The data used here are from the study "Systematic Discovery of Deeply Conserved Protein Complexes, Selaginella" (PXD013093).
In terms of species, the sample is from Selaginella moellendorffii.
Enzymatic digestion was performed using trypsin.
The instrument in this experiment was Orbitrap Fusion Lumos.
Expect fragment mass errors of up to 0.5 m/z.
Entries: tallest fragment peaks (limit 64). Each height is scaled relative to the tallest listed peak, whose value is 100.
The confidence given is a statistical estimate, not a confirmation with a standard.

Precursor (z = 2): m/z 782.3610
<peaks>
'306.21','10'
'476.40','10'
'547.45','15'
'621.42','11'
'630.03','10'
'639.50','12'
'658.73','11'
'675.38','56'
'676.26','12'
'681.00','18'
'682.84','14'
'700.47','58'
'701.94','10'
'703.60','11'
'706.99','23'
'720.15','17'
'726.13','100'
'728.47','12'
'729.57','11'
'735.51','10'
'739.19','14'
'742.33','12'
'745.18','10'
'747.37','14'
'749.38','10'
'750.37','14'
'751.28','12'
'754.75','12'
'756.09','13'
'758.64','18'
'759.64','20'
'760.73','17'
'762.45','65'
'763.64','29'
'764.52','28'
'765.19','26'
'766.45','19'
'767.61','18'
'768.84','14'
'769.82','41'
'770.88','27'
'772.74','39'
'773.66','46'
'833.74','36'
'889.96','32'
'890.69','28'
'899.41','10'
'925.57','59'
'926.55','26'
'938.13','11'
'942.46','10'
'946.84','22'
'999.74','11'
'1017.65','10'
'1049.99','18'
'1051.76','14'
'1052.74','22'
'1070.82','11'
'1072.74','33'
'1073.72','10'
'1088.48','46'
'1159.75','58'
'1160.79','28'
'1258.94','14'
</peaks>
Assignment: TGFVSFYSGAAGEDR
Confidence in the match: 99%
Alternatives: -
Molecular formula: C69H98N18O24 | Precursor error: +4.7 ppm | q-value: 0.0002 | Protein's organism: Selaginella moellendorffii | Observed mass: 1562.707 Da
Peaks accounted for: 762.45 is y8 | 925.57 is y9 | 1159.75 is y11 | 675.38 is y7 | 1088.48 is b11 | 773.66 is precursor-H2O++ | 1072.74 is y10 | 763.64 is y8 isotope | 1160.79 is y11 isotope | 926.55 is y9 isotope | 547.45 is y5 | 639.50 is b6 | 676.26 is y7 isotope | 621.42 is b6-H2O | 703.60 is y13++ | 999.74 is b10-H2O | 1017.65 is b10 | 630.03 is y12++ | 306.21 is b3 | 1073.72 is y10 isotope | 476.40 is y4